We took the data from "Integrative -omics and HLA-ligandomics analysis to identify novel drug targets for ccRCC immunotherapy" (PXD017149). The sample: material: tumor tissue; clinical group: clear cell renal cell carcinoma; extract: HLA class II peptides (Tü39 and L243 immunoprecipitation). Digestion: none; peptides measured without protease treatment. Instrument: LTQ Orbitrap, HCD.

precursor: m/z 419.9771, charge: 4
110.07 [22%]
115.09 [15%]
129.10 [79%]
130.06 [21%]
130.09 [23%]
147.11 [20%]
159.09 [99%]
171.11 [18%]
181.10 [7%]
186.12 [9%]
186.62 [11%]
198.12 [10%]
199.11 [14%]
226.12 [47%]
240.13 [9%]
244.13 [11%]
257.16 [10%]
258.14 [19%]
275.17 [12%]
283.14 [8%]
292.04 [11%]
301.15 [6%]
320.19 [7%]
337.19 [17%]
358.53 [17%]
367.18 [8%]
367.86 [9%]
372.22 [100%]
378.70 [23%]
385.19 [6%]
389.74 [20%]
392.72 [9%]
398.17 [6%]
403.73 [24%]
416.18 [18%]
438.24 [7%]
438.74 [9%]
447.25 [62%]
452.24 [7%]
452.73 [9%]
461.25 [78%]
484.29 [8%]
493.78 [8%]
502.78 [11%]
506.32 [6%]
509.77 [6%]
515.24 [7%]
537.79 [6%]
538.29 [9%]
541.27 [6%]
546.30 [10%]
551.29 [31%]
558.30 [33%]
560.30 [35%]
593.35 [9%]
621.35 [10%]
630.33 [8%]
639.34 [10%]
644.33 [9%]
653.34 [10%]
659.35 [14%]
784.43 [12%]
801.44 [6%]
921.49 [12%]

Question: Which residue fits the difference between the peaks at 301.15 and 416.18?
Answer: The two peaks differ by 115.03; this matches aspartate (D), residue mass 115.03.

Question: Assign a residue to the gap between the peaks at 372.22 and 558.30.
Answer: The residue matching the gap of 186.08 is tryptophan (W), residue mass 186.08.

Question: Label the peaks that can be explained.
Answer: 147.11: y1+ +K | 275.17: y2+ +Q | 372.22: y3+ +P | 186.62: y3++ | 558.30: y4+ +W | 659.35: y5+ +T | 378.70: y6++ +P | 301.15: b3+ +DGK | 416.18: b4+ +D | 515.24: b5+ +V | 784.43: b7+ +LR | 392.72: b7++ | 921.49: b8+ +H | 461.25: b8++ | 509.77: b9++ +P | 560.30: b10++ +T | 653.34: b11++ +W | 129.10: y1-H2O+ | 130.09: y1-NH3+ | 257.16: y2-H2O+ | 258.14: y2-NH3+ | 541.27: y4-NH3+ | 283.14: b3-H2O+ | 398.17: b4-H2O+ | 452.24: b8-H2O++ | 452.73: b8-NH3++ | 551.29: b10-H2O++ | 644.33: b11-H2O++ | 171.11: PT-CO internal | 181.10: PT-H2O internal | 186.12: GK internal | 198.12: PQ-CO internal | 199.11: PT internal | 226.12: PQ internal | 244.13: KD internal | 367.18: PTW-H2O internal | 385.19: PTW internal | 484.29: DVLR internal | 506.32: VLRH internal | 110.07: imm H | 159.09: imm W

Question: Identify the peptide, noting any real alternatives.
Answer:
  DGKDVLRHPTWPQK 99%

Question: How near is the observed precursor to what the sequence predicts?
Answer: We calculate m/z 419.9771, so the error is -0.1 ppm.

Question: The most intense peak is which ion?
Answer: The identity of the m/z 372.22 peak is y3+: the last 3 residues (PQK), charge 1+.

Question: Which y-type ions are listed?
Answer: y1, y2, y3, y4, y5 and y6.

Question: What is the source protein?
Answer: Collagen alpha-1(XVIII) chain (COL18A1, P39060), residues 1675 to 1688.